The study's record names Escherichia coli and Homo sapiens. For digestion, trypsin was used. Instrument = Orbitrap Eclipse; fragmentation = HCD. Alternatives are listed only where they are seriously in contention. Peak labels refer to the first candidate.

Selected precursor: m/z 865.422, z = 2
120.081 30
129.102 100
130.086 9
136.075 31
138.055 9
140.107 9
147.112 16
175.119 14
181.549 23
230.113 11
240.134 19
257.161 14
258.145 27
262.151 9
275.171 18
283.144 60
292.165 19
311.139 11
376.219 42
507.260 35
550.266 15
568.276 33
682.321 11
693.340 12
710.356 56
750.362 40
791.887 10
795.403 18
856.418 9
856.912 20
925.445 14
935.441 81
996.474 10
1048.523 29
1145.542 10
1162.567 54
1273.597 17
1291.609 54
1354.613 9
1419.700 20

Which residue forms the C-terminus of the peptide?
That is lysine (K).

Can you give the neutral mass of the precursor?
The neutral mass is 1728.829 Da, from (m/z − 1.00728) × 2.

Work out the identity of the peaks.
* 120.08 = imm(F)
* 129.10 = y1-H2O
* 130.09 = y1-NH3
* 136.08 = imm(Y)
* 147.11 = y1
* 230.11 = internal-TQ
* 257.16 = y2-H2O
* 258.15 = y2-NH3
* 275.17 = y2
* 283.14 = a2
* 292.17 = internal-YK
* 311.14 = b2
* 376.22 = y3
* 507.26 = y4
* 550.27 = b4-H2O
* 568.28 = b4
* 682.32 = b5
* 693.34 = y5
* 710.36 = y12++
* 750.36 = y6
* 791.89 = y13++
* 795.40 = b6
* 856.42 = p-H2O++
* 856.91 = p-NH3++
* 935.44 = y8
* 1048.52 = y9
* 1145.54 = y10-NH3
* 1162.57 = y10
* 1273.60 = y11-H2O
* 1291.61 = y11
* 1354.61 = b11
* 1419.70 = y12

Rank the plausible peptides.
FYKENLGQGWMTQK (0.99)